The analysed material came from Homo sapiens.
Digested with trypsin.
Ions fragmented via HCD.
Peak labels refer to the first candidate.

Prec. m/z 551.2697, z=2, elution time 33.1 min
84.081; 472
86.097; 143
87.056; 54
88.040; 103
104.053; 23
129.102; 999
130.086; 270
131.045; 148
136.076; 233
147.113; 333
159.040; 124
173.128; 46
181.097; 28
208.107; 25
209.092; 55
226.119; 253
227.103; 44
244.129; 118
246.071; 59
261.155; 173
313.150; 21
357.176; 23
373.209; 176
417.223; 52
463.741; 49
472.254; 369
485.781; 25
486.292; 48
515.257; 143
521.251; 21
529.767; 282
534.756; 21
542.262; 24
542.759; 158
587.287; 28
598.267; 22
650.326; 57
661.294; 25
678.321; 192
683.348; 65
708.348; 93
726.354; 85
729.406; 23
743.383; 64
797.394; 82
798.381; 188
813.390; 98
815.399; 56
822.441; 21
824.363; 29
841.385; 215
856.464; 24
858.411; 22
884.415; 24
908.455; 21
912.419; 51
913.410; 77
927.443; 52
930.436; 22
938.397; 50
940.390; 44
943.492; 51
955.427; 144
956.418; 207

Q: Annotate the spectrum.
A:
- y1 +K, 147.11
- y2 +N, 261.16
- y4 +YY, 587.29
- y5 +R, 743.38
- y6 +I, 856.46
- y7 +S, 943.49
- y7 2+, 472.25
- b1 +[Carbamyl]-D, 159.04
- b2 +S, 246.07
- b4 +IR, 515.26
- b5 +Y, 678.32
- b6 +Y, 841.39
- b7 +N, 955.43
- y1-H2O, 129.10
- y1-NH3, 130.09
- y2-NH3, 244.13
- y5-NH3, 726.35
- y7-NH3 2+, 463.74
- b5-NH3, 661.29
- b6-NH3, 824.36
- b7-NH3, 938.40
- a1, 131.05
- a5, 650.33
- a6, 813.39
- precursor-H2O 2+, 542.26
- precursor-NH3 2+, 542.76
- imm. K-NH3, 84.08
- imm. L/I, 86.10
- imm. N, 87.06
- imm. D, 88.04
- imm. Y, 136.08

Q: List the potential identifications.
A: [Carbamyl]-DSIRYYNK
Confidence in the match: confident

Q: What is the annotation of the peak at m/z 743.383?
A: The ion y5 accounts for m/z 743.383: the last 5 residues (RYYNK), charge 1+.

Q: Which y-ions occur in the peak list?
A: y1, y2, y4, y5, y6 and y7.

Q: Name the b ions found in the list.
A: b1, b2, b4, b5, b6 and b7.